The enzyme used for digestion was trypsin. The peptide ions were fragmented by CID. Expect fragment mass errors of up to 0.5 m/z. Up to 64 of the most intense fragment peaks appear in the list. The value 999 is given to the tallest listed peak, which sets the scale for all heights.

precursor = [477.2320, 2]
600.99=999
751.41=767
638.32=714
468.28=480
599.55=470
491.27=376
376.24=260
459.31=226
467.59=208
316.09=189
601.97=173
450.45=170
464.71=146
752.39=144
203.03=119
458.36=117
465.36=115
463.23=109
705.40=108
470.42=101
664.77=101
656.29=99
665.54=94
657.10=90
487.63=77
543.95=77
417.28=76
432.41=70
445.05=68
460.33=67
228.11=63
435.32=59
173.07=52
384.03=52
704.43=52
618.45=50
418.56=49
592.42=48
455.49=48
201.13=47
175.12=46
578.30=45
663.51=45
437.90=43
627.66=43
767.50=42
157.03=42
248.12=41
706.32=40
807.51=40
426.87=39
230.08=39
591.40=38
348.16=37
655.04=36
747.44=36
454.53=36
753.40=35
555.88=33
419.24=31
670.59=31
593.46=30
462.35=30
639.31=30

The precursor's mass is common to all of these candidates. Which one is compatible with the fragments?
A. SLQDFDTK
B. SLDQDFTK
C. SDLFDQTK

Option: C; peptide: SDLFDQTK. Matched b and y fragment ions: 6 for A, 7 for B and 11 for C.

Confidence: confident
Annotation: 751.41 [y6], 638.32 [y5], 468.28 [prec-H2O^2], 491.27 [y4], 376.24 [y3], 316.09 [b3], 752.39 [y6 M+1], 203.03 [b2], 463.23 [b4], 175.12 [a2], 578.30 [b5], 248.12 [y2], 706.32 [b6], 807.51 [b7], 639.31 [y5 M+1]